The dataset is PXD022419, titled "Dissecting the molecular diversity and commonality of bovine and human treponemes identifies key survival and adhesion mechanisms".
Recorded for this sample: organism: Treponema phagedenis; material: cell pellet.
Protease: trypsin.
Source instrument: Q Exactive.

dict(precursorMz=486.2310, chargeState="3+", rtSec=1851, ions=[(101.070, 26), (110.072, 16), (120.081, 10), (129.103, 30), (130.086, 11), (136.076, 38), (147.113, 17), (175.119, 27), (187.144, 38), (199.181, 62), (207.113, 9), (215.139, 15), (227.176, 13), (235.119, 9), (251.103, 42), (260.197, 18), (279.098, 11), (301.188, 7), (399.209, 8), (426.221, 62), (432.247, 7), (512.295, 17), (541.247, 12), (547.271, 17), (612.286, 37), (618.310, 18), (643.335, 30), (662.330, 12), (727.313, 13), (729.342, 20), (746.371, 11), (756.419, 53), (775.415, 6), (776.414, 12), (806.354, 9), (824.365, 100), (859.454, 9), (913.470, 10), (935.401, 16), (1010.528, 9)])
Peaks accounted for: 175.119 y1 | 426.221 y3 | 541.247 y4 | 612.286 y5 | 727.313 y6 | 824.365 y7 | 227.176 b2 | 806.354 y7-H2O | 935.401 y8-NH3 | 199.181 a2 | 251.103 internal DY-CO | 279.098 internal DY | 101.070 Q immonium | 110.072 H immonium | 136.076 Y immonium
Top candidate: LIDYQPDADHNR (99%)
Modifications: none | Chemical formula: C62H93N19O22 | Mass error: -2.1 ppm | Explained intensity: 55% | Backbone bonds with an ion: 7 of 11 | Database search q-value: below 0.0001 | Source protein: glutamate formimidoyltransferase (ftcD, A0A0B7GVZ6) | Protein positions: 34-45
Apparently also in the isolation window: TIIMISHR (2+), giving 215.139 b2 | 399.209 y3 | 512.295 y4 | 643.335 y5 | 756.419 y6